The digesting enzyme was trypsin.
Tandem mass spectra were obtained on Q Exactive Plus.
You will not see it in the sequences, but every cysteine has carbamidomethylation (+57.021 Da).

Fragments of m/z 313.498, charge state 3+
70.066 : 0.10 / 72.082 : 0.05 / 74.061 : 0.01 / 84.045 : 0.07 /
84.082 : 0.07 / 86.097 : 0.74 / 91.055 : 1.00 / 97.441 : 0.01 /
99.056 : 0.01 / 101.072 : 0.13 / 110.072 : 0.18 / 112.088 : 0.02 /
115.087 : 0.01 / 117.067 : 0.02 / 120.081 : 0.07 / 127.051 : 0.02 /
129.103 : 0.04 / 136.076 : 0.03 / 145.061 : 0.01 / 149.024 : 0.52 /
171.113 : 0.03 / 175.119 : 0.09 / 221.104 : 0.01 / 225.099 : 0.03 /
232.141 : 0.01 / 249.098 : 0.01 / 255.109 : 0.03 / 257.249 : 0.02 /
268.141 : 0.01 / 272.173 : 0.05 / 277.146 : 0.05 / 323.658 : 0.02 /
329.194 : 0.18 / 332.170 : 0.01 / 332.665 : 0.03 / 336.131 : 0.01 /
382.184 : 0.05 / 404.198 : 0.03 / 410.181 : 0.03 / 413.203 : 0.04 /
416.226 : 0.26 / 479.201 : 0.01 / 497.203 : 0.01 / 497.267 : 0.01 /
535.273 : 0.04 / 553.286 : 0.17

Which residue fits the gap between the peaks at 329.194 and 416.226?
The two peaks differ by 87.032; this matches serine (S), residue mass 87.032.

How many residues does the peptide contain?
Peptide length = 9 residues.

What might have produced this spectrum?
LGSQHSPGR (high, 99%)

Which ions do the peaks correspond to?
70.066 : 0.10 [immonium P] / 72.082 : 0.05 [?] / 74.061 : 0.01 [?] / 84.045 : 0.07 [immonium Q-NH3] /
84.082 : 0.07 [?] / 86.097 : 0.74 [immonium L/I] / 91.055 : 1.00 [?] / 97.441 : 0.01 [?] /
99.056 : 0.01 [?] / 101.072 : 0.13 [immonium Q] / 110.072 : 0.18 [immonium H] / 112.088 : 0.02 [immonium R-NH3] /
115.087 : 0.01 [?] / 117.067 : 0.02 [GS-CO internal] / 120.081 : 0.07 [?] / 127.051 : 0.02 [GS-H2O internal] /
129.103 : 0.04 [?] / 136.076 : 0.03 [?] / 145.061 : 0.01 [GS internal] / 149.024 : 0.52 [?] /
171.113 : 0.03 [b2] / 175.119 : 0.09 [y1] / 221.104 : 0.01 [?] / 225.099 : 0.03 [HS internal] /
232.141 : 0.01 [y2] / 249.098 : 0.01 [?] / 255.109 : 0.03 [?] / 257.249 : 0.02 [?] /
268.141 : 0.01 [y5-H2O^2] / 272.173 : 0.05 [?] / 277.146 : 0.05 [y5^2] / 323.658 : 0.02 [?] /
329.194 : 0.18 [y3] / 332.170 : 0.01 [y6-H2O^2] / 332.665 : 0.03 [y6-NH3^2] / 336.131 : 0.01 [?] /
382.184 : 0.05 [?] / 404.198 : 0.03 [y8-H2O^2] / 410.181 : 0.03 [GSQH internal] / 413.203 : 0.04 [y8^2] /
416.226 : 0.26 [y4] / 479.201 : 0.01 [?] / 497.203 : 0.01 [?] / 497.267 : 0.01 [?] /
535.273 : 0.04 [y5-H2O] / 553.286 : 0.17 [y5]

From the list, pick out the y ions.
y1, y2, y3, y4, y5 and y8.